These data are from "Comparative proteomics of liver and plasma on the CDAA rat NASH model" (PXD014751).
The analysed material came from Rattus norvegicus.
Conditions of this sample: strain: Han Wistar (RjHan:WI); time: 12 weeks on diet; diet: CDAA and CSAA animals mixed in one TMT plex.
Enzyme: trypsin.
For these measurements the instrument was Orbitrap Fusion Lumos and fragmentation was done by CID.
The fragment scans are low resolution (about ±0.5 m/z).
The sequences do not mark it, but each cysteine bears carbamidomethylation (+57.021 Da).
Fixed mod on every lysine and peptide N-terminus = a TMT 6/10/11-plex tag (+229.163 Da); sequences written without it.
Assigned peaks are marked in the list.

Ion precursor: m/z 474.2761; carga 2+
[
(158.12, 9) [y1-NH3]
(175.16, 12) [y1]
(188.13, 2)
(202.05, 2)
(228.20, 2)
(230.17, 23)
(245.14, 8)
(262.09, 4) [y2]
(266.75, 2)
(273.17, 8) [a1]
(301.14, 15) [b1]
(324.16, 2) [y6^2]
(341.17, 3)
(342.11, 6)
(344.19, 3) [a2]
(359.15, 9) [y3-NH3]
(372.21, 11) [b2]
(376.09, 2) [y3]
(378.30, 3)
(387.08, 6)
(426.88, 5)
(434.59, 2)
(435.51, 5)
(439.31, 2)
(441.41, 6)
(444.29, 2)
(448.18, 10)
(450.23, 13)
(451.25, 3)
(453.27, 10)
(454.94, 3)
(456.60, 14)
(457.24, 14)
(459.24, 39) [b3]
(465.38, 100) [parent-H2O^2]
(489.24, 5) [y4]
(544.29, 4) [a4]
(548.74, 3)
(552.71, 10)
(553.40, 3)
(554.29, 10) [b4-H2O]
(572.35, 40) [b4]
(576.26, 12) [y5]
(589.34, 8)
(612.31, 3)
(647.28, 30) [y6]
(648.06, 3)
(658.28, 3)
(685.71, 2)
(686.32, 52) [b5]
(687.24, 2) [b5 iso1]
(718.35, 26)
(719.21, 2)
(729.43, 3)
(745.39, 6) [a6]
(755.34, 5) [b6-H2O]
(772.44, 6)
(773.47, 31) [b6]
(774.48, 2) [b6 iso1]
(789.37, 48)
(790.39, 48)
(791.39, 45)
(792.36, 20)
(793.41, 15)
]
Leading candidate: AASLNSR
Confidence in the match: 0.99
Next best: n/a
Monoisotopic mass: 946.5399 Da | Taxon: Bos taurus | Peptide ends: one end was not made by the enzyme | Stretches of unproven order: none